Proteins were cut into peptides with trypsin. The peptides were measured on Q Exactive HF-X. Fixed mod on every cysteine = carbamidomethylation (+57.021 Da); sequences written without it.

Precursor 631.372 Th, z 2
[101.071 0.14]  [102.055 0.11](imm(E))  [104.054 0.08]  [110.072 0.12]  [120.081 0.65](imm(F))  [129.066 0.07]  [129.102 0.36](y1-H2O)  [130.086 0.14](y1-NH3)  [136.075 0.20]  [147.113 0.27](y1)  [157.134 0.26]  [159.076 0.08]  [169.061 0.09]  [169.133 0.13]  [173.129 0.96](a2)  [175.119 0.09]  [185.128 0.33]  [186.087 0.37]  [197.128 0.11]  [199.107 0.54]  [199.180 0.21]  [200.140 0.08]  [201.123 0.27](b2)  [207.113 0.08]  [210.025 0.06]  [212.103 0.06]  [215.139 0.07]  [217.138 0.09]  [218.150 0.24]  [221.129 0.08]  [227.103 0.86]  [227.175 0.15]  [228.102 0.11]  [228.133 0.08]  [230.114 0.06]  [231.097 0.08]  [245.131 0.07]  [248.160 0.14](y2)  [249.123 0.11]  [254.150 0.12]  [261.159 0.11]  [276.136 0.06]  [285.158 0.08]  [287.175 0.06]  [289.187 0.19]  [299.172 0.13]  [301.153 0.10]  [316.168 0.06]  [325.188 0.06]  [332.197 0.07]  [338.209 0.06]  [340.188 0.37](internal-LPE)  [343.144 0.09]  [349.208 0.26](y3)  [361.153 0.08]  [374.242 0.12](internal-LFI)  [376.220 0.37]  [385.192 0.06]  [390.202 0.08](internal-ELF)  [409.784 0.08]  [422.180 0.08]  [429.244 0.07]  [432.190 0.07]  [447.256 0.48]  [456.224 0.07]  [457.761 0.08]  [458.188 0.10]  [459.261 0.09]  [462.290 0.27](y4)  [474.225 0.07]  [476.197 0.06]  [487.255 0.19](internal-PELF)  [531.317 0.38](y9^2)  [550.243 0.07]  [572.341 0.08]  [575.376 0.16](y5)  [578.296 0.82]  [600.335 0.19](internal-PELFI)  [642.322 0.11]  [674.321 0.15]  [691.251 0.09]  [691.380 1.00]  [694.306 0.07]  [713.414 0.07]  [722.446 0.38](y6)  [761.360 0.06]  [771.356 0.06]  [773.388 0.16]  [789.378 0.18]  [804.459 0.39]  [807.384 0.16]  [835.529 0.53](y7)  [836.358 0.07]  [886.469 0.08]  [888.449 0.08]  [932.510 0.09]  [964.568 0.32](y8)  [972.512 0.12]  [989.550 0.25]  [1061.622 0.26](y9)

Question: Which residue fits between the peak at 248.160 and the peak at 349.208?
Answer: The spacing comes out at 101.048. That corresponds to threonine (T), residue mass 101.048.

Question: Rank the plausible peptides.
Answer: SLPELFIITTK
How sure: 99%

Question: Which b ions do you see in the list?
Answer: b2.

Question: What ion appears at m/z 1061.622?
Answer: The ion observed at m/z 1061.622 is y9. It represents the last 9 residues (PELFIITTK), charge 1+.